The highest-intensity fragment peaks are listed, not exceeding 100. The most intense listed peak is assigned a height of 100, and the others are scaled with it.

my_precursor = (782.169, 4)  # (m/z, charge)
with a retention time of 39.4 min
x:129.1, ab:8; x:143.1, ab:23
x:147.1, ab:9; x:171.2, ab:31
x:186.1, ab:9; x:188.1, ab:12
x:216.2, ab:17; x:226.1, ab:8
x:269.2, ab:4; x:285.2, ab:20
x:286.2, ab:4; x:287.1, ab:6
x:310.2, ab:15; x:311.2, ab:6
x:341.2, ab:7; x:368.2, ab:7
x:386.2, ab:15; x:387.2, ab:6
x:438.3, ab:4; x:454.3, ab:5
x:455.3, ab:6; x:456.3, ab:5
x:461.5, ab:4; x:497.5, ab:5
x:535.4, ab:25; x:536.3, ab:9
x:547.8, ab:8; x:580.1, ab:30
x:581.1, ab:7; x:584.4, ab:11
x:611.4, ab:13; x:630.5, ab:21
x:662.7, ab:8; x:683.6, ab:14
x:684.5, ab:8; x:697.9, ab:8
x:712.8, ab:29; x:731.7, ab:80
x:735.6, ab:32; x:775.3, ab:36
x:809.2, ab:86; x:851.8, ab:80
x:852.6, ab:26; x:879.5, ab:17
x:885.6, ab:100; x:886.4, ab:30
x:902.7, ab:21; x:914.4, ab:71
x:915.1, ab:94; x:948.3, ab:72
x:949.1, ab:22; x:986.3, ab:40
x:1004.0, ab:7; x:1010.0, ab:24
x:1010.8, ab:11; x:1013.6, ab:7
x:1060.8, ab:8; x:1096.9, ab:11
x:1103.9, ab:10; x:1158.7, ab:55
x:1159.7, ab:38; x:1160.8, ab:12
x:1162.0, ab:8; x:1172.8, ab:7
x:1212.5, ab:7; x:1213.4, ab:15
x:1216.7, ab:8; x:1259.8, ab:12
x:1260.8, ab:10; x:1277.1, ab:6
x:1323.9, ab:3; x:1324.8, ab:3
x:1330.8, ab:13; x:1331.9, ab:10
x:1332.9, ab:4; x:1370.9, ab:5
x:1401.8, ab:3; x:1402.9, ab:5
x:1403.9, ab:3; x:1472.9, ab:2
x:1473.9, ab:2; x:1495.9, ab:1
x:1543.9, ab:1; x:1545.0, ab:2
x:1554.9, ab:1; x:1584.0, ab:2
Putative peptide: VANTSTQTMGPR(me2)PAAAAAAATPAVRTVPQYK, probability 75% or another sequence or form, probability 25%
Neutral mass: 3124.647 Da
Explained peaks:
| m/z | ion |
|---|---|
| 147.1 | y1 |
| 310.2 | y2 |
| 438.3 | y3 |
| 535.4 | y4 |
| 735.6 | y6 |
| 1158.7 | y10 |
| 580.1 | y10++ |
| 1259.8 | y11 |
| 630.5 | y11++ |
| 1330.8 | y12 |
| 1401.8 | y13 |
| 1472.9 | y14 |
| 1543.9 | y15 |
| 712.8 | y21+++ |
| 1096.9 | y22++ |
| 731.7 | y22+++ |
| 775.3 | y23+++ |
| 809.2 | y24+++ |
| 851.8 | y25+++ |
| 885.6 | y26+++ |
| 1370.9 | y27++ |
| 914.4 | y27+++ |
| 948.3 | y28+++ |
| 986.3 | y29+++ |
| 171.2 | b2 |
| 285.2 | b3 |
| 386.2 | b4 |
| 129.1 | y1-H2O |
| 455.3 | b5-H2O |
| 143.1 | a2 |
| 387.2 | b4 13C |
| 536.3 | y4 13C |
| 1159.7 | y10 13C |
| 1260.8 | y11 13C |
| 1331.9 | y12 13C |

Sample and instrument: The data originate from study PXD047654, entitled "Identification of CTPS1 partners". The analysed material came from Homo sapiens. Recorded for this sample: strain: HEK293T; material: cells; extract: GFP-Trap immunoprecipitate, on-bead tryptic digest. Digested with trypsin. Instrument and fragmentation method: Orbitrap Fusion, HCD. Fragment m/z values are accurate only to about 0.5.